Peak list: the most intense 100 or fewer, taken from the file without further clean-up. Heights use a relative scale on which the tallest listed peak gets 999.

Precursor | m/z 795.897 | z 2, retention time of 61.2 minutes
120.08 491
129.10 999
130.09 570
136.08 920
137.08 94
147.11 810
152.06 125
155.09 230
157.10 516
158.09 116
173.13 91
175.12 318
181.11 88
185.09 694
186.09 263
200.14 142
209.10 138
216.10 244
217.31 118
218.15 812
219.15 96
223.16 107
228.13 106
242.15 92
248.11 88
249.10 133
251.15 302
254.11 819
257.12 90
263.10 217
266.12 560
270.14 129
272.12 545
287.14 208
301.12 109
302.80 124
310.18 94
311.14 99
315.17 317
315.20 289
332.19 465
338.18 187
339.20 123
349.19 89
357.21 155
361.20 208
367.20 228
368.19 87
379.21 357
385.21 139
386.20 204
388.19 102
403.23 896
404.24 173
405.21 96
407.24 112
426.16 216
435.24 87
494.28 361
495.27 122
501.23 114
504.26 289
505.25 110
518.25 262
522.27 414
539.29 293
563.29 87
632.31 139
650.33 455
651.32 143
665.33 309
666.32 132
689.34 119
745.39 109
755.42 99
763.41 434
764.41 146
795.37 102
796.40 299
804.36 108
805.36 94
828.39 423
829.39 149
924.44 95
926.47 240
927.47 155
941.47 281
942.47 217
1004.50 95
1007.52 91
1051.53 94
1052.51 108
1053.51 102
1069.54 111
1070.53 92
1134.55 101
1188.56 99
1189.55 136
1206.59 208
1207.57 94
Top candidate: SPSLHQLYFDANAK
Confidence: confident, 99%
PTMs: none | Molecular formula: C72H107N19O22 | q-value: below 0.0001 | Protein match: DNA polymerase III subunit psi (holD, B4EWW3) | Location: 104-117 | Organism: Proteus mirabilis | Order not fixed by the main ion series: S1-P2
Fragment assignments: y1 at 147.11, y2 at 218.15, y3 at 332.19, y4 at 403.23, y5 at 518.25, y6 at 665.33, y7 at 828.39, y8 at 941.47, y9 at 1069.54, y10 at 1206.59, b2 at 185.09, b3 at 272.12, b4 at 385.21, b5 at 522.27, b6 at 650.33, b7 at 763.41, b8 at 926.47, b10 at 1188.56, y1-H2O at 129.10, y1-NH3 at 130.09, y2-H2O at 200.14, y3-NH3 at 315.17, y4-NH3 at 386.20, y5-NH3 at 501.23, y8-NH3 at 924.44, y9-H2O at 1051.53, y9-NH3 at 1052.51, y10-NH3 at 1189.55, b3-H2O at 254.11, b4-H2O at 367.20, b5-H2O at 504.26, b6-H2O at 632.31, b7-H2O at 745.39, a2 at 157.10, a4 at 357.21, a5 at 494.28, AN-CO internal at 158.09, AN internal at 186.09, LH-CO internal at 223.16, QL internal at 242.15, LH internal at 251.15, ANA internal at 257.12, FD internal at 263.10, HQ internal at 266.12, DAN internal at 301.12, YF internal at 311.14, SLH internal at 338.18, LHQ internal at 379.21, QLY internal at 405.21, YFD internal at 426.16, PSLHQ internal at 563.29, imm. F at 120.08, imm. Y at 136.08, imm. Y iso1 at 137.08, y2 iso1 at 219.15, y4 iso1 at 404.24, y7 iso1 at 829.39, b8 iso1 at 927.47, y8 iso1 at 942.47, y9-NH3 iso1 at 1053.51

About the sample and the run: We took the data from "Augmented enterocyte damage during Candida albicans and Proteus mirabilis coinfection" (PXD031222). The study's record names Candida albicans and Proteus mirabilis HI4320. Recorded for this sample: strain: HI4320; medium: KBM cell culture medium; treatment: none (unconditioned medium); time: 5 h. The proteins were cleaved with trypsin. Instrument of acquisition: Q Exactive HF.